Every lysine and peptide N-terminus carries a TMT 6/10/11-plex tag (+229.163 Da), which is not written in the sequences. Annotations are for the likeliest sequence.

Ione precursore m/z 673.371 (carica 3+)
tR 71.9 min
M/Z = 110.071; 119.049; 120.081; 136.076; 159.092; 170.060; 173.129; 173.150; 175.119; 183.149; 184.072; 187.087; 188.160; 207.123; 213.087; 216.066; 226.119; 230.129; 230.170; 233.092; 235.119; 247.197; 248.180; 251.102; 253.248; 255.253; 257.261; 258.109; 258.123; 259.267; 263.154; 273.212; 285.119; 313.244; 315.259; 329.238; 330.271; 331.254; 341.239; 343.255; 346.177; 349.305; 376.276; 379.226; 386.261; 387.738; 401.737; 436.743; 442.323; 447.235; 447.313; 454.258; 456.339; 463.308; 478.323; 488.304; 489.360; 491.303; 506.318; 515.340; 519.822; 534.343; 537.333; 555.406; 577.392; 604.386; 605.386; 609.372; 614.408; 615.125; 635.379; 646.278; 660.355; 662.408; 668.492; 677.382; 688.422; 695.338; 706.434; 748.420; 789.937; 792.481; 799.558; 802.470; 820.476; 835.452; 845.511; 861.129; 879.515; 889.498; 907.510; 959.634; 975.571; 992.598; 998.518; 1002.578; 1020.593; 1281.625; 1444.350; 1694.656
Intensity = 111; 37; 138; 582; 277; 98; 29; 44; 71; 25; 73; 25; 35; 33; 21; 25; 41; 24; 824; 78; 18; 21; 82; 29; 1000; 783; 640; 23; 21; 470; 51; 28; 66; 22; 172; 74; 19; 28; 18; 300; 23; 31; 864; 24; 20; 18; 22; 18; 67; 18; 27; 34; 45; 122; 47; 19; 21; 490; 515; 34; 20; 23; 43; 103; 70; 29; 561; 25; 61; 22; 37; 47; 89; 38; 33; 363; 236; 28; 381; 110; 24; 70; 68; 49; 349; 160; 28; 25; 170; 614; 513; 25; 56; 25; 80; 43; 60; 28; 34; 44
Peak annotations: [(376.276, "y1"), (491.303, "y2"), (677.382, "y3"), (748.420, "y4"), (835.452, "y5"), (998.518, "y6"), (343.255, "b1"), (506.318, "b2"), (605.386, "b3"), (706.434, "b4"), (820.476, "b5"), (907.510, "b6"), (1020.593, "b7"), (660.355, "y3-NH3"), (488.304, "b2-H2O"), (688.422, "b4-H2O"), (802.470, "b5-H2O"), (889.498, "b6-H2O"), (1002.578, "b7-H2O"), (315.259, "a1"), (478.323, "a2"), (577.392, "a3"), (792.481, "a5"), (879.515, "a6"), (992.598, "a7"), (230.129, "internal AW-CO"), (233.092, "internal YS-H2O"), (251.102, "internal YS"), (258.123, "internal AW"), (136.076, "imm. Y"), (159.092, "imm. W"), (230.170, "whole tag")]
Candidates:
  LYVTNSLYSAWDK - almost certain
Intensity explained: 60% | Backbone bonds with an ion: 12 of 12 | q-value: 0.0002 | Taxon: Pisum sativum | Residues whose order the peaks leave open: none

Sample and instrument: Derived from Lathyrus oleraceus subsp. oleraceus. Yellow pea seeds were treated with radio frequency processing and the protein isolate was analysed by TMT-labelled global proteomics. Runs are fractions of two TMT plexes; the mixed conditions are labelled within each run. Experimental condition: material: seed protein isolate. Cleaved with trypsin. Measured on Q Exactive.